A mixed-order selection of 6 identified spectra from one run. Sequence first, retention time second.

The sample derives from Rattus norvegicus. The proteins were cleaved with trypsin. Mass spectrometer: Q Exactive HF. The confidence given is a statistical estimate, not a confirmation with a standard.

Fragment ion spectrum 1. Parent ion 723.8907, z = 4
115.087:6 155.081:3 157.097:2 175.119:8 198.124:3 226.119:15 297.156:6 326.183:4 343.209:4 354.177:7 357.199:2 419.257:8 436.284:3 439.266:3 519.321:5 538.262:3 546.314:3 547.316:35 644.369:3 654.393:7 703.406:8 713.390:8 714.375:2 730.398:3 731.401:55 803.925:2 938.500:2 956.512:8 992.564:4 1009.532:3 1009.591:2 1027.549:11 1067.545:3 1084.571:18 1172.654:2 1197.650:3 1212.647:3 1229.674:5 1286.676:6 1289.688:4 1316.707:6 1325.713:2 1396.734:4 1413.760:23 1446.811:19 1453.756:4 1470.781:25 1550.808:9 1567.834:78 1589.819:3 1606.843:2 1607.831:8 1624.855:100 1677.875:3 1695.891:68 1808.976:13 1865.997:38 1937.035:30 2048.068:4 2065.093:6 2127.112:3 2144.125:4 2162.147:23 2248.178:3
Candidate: (+304.21)-NQPSPQAGLAGPGPSGYGAARPTIPAR (secure, 99%)
Peak labels:
115.087 6 ?
155.081 3 internal GP
157.097 2 ?
175.119 8 y1
198.124 3 internal QP-CO
226.119 15 internal QP
297.156 6 internal PQA
326.183 4 y3-NH3
343.209 4 y3
354.177 7 internal PQAG
357.199 2 ?
419.257 8 b1
436.284 3 ?
439.266 3 y4-NH3
519.321 5 a2
538.262 3 internal PSPQAG
546.314 3 ?
547.316 35 b2
644.369 3 b3
654.393 7 y6
703.406 8 a4
713.390 8 b4-H2O
714.375 2 b4-NH3
730.398 3 ?
731.401 55 b4
803.925 2 y17-H2O++
938.500 2 b6-H2O
956.512 8 b6
992.564 4 y10-NH3
1009.532 3 b7-H2O
1009.591 2 y10
1027.549 11 b7
1067.545 3 b8-NH3
1084.571 18 b8
1172.654 2 y11
1197.650 3 b9
1212.647 3 y12-NH3
1229.674 5 y12
1286.676 6 ?
1289.688 4 ?
1316.707 6 y13
1325.713 2 b11
1396.734 4 y14-NH3
1413.760 23 y14
1446.811 19 ?
1453.756 4 y15-NH3
1470.781 25 y15
1550.808 9 y16-NH3
1567.834 78 y16
1589.819 3 ?
1606.843 2 y17-H2O
1607.831 8 y17-NH3
1624.855 100 y17
1677.875 3 y18-H2O
1695.891 68 y18
1808.976 13 y19
1865.997 38 y20
1937.035 30 y21
2048.068 4 y22-NH3
2065.093 6 y22
2127.112 3 ?
2144.125 4 y23-H2O
2162.147 23 y23
2248.178 3 ?
Recorded at 49.9 min

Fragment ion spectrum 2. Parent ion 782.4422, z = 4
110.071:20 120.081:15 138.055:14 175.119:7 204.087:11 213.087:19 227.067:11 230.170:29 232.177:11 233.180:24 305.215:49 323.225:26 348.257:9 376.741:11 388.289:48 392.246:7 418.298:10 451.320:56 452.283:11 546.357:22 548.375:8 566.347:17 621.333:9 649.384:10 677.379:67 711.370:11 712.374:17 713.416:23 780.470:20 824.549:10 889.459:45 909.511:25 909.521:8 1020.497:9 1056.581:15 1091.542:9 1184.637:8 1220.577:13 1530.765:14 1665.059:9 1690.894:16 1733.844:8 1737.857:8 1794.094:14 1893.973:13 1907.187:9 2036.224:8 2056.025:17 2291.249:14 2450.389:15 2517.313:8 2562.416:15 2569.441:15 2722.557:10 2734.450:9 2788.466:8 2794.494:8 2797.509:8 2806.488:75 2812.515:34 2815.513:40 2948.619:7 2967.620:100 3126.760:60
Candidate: (+42.01)-SDK(+304.21)PDMAEIEK(+304.21)FDK(+304.21)SK(+304.21) (secure, 99%)
Peak labels:
110.071 20 ?
120.081 15 Imm-F
138.055 14 ?
175.119 7 ?
204.087 11 ?
213.087 19 ?
227.067 11 b2-H2O
230.170 29 ?
232.177 11 ?
233.180 24 ?
305.215 49 whole tag
323.225 26 ?
348.257 9 ?
376.741 11 ?
388.289 48 ?
392.246 7 ?
418.298 10 ?
451.320 56 y1
452.283 11 ?
546.357 22 ?
548.375 8 ?
566.347 17 ?
621.333 9 ?
649.384 10 a3
677.379 67 b3
711.370 11 ?
712.374 17 ?
713.416 23 ?
780.470 20 ?
824.549 10 ?
889.459 45 b5
909.511 25 ?
909.521 8 ?
1020.497 9 b6
1056.581 15 ?
1091.542 9 b7
1184.637 8 ?
1220.577 13 b8
1530.765 14 ?
1665.059 9 y6
1690.894 16 ?
1733.844 8 ?
1737.857 8 ?
1794.094 14 y7
1893.973 13 ?
1907.187 9 y8
2036.224 8 y9
2056.025 17 ?
2291.249 14 ?
2450.389 15 y13
2517.313 8 ?
2562.416 15 ?
2569.441 15 ?
2722.557 10 ?
2734.450 9 ?
2788.466 8 ?
2794.494 8 ?
2797.509 8 ?
2806.488 75 ?
2812.515 34 ?
2815.513 40 ?
2948.619 7 ?
2967.620 100 ?
3126.760 60 p
Recorded at 61.1 min

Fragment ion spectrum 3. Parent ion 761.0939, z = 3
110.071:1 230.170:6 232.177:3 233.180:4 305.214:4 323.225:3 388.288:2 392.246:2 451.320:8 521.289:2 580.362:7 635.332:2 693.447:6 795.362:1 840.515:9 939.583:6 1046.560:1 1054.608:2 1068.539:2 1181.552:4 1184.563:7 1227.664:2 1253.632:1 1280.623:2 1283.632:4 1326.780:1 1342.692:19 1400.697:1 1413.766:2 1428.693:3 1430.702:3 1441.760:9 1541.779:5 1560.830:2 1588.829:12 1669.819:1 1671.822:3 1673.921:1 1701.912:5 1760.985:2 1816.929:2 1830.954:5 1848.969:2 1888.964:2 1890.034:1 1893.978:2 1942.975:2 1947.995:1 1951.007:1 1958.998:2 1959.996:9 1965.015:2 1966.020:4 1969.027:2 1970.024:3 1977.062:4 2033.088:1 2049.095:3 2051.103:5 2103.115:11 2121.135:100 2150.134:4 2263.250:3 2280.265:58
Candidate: (+304.21)-SENC(+57.02)K(+304.21)DVFIEK(+304.21) (secure, 99%)
Peak labels:
110.071 1 ?
230.170 6 ?
232.177 3 ?
233.180 4 ?
305.214 4 whole tag
323.225 3 ?
388.288 2 ?
392.246 2 b1
451.320 8 y1
521.289 2 b2
580.362 7 y2
635.332 2 b3
693.447 6 y3
795.362 1 b4
840.515 9 y4
939.583 6 y5
1046.560 1 ?
1054.608 2 y6
1068.539 2 ?
1181.552 4 ?
1184.563 7 ?
1227.664 2 b5
1253.632 1 ?
1280.623 2 ?
1283.632 4 ?
1326.780 1 ?
1342.692 19 b6
1400.697 1 ?
1413.766 2 a7
1428.693 3 ?
1430.702 3 ?
1441.760 9 b7
1541.779 5 ?
1560.830 2 a8
1588.829 12 b8
1669.819 1 ?
1671.822 3 ?
1673.921 1 a9
1701.912 5 b9
1760.985 2 y9
1816.929 2 ?
1830.954 5 b10
1848.969 2 ?
1888.964 2 ?
1890.034 1 y10
1893.978 2 ?
1942.975 2 ?
1947.995 1 ?
1951.007 1 ?
1958.998 2 ?
1959.996 9 ?
1965.015 2 ?
1966.020 4 ?
1969.027 2 ?
1970.024 3 ?
1977.062 4 ?
2033.088 1 ?
2049.095 3 ?
2051.103 5 ?
2103.115 11 ?
2121.135 100 ?
2150.134 4 ?
2263.250 3 ?
2280.265 58 ?
Recorded at 53.8 min

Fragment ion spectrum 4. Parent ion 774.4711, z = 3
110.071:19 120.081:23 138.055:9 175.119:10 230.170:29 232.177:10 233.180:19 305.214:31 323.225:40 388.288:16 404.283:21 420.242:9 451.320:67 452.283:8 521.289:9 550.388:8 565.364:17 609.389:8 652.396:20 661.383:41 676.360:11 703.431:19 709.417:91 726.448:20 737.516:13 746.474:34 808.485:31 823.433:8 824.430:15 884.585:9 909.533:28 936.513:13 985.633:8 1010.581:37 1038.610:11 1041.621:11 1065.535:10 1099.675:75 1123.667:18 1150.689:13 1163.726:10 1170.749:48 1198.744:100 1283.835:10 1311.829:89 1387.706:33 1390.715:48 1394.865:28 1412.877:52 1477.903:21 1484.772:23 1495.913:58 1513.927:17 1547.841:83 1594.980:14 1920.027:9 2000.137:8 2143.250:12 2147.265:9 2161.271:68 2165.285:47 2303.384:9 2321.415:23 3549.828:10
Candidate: (+304.21)-K(+304.21)FTNVLTTVGSNK(+304.21) (secure, 99%)
Peak labels:
110.071 19 ?
120.081 23 Imm-F
138.055 9 ?
175.119 10 ?
230.170 29 ?
232.177 10 ?
233.180 19 ?
305.214 31 whole tag
323.225 40 ?
388.288 16 ?
404.283 21 ?
420.242 9 ?
451.320 67 y1
452.283 8 ?
521.289 9 ?
550.388 8 ?
565.364 17 y2
609.389 8 ?
652.396 20 y3
661.383 41 ?
676.360 11 ?
703.431 19 ?
709.417 91 y4
726.448 20 ?
737.516 13 b1
746.474 34 ?
808.485 31 y5
823.433 8 ?
824.430 15 ?
884.585 9 b2
909.533 28 y6
936.513 13 ?
985.633 8 b3
1010.581 37 y7
1038.610 11 ?
1041.621 11 ?
1065.535 10 ?
1099.675 75 b4
1123.667 18 y8
1150.689 13 ?
1163.726 10 ?
1170.749 48 a5
1198.744 100 b5
1283.835 10 a6
1311.829 89 b6
1387.706 33 ?
1390.715 48 ?
1394.865 28 b7-H2O
1412.877 52 b7
1477.903 21 ?
1484.772 23 ?
1495.913 58 b8-H2O
1513.927 17 b8
1547.841 83 ?
1594.980 14 b9-H2O
1920.027 9 ?
2000.137 8 ?
2143.250 12 ?
2147.265 9 ?
2161.271 68 ?
2165.285 47 ?
2303.384 9 ?
2321.415 23 p
3549.828 10 ?
Recorded at 65.3 min

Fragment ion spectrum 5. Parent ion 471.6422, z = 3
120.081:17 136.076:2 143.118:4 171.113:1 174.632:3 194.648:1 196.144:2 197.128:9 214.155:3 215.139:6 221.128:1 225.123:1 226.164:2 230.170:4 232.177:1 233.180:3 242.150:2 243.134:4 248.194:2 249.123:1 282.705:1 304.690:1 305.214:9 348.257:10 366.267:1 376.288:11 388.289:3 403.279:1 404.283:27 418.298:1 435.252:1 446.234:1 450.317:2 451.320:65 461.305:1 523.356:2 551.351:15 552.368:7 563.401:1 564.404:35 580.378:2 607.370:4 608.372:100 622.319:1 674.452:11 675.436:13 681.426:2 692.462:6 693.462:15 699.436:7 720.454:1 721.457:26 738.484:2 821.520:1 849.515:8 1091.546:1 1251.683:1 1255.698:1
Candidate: (+304.21)-VFGIQLK(+304.21) (secure, 99%)
Peak labels:
120.081 17 Imm-F
136.076 2 ?
143.118 4 internal GI-CO
171.113 1 internal GI
174.632 3 ?
194.648 1 ?
196.144 2 ?
197.128 9 ?
214.155 3 internal IQ-CO
215.139 6 ?
221.128 1 ?
225.123 1 ?
226.164 2 y1++
230.170 4 ?
232.177 1 ?
233.180 3 ?
242.150 2 internal IQ
243.134 4 ?
248.194 2 ?
249.123 1 ?
282.705 1 y2++
304.690 1 ?
305.214 9 whole tag
348.257 10 ?
366.267 1 ?
376.288 11 a1
388.289 3 ?
403.279 1 y4++
404.283 27 b1
418.298 1 ?
435.252 1 ?
446.234 1 ?
450.317 2 ?
451.320 65 y1
461.305 1 ?
523.356 2 a2
551.351 15 b2
552.368 7 ?
563.401 1 ?
564.404 35 y2
580.378 2 a3
607.370 4 ?
608.372 100 b3
622.319 1 ?
674.452 11 y3-H2O
675.436 13 y3-NH3
681.426 2 ?
692.462 6 y3
693.462 15 a4
699.436 7 ?
720.454 1 ?
721.457 26 b4
738.484 2 ?
821.520 1 a5
849.515 8 b5
1091.546 1 ?
1251.683 1 ?
1255.698 1 ?
Recorded at 80.5 min

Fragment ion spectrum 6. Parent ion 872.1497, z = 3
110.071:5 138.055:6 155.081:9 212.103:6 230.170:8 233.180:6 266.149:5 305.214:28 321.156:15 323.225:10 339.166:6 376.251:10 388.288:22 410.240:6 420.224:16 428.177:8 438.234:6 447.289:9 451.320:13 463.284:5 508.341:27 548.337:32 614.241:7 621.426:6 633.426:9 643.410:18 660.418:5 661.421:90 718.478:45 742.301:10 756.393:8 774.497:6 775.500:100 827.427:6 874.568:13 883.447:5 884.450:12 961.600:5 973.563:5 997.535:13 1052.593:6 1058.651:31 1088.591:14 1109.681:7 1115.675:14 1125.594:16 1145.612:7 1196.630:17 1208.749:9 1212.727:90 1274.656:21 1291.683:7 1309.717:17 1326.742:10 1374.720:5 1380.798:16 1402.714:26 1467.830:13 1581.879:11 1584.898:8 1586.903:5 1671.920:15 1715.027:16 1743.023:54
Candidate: (+304.21)-AATLPNTDGEQPGPSVGPLGK(+304.21) (secure, 99%)
Peak labels:
110.071 5 ?
138.055 6 ?
155.081 9 internal PG
212.103 6 internal PN
230.170 8 ?
233.180 6 ?
266.149 5 ?
305.214 28 whole tag
321.156 15 ?
323.225 10 ?
339.166 6 internal PGPS
376.251 10 b1
388.288 22 ?
410.240 6 ?
420.224 16 ?
428.177 8 internal PNTD
438.234 6 internal PGPSV
447.289 9 b2
451.320 13 y1
463.284 5 ?
508.341 27 y2
548.337 32 b3
614.241 7 internal PNTDGE
621.426 6 y3
633.426 9 a4
643.410 18 b4-H2O
660.418 5 ?
661.421 90 b4
718.478 45 y4
742.301 10 ?
756.393 8 ?
774.497 6 ?
775.500 100 y5
827.427 6 ?
874.568 13 y6
883.447 5 ?
884.450 12 ?
961.600 5 y7
973.563 5 b7
997.535 13 ?
1052.593 6 ?
1058.651 31 y8
1088.591 14 b8
1109.681 7 ?
1115.675 14 y9
1125.594 16 ?
1145.612 7 b9
1196.630 17 ?
1208.749 9 ?
1212.727 90 y10
1274.656 21 b10
1291.683 7 ?
1309.717 17 ?
1326.742 10 ?
1374.720 5 a11
1380.798 16 ?
1402.714 26 b11
1467.830 13 ?
1581.879 11 ?
1584.898 8 ?
1586.903 5 ?
1671.920 15 ?
1715.027 16 ?
1743.023 54 ?
Recorded at 69.0 min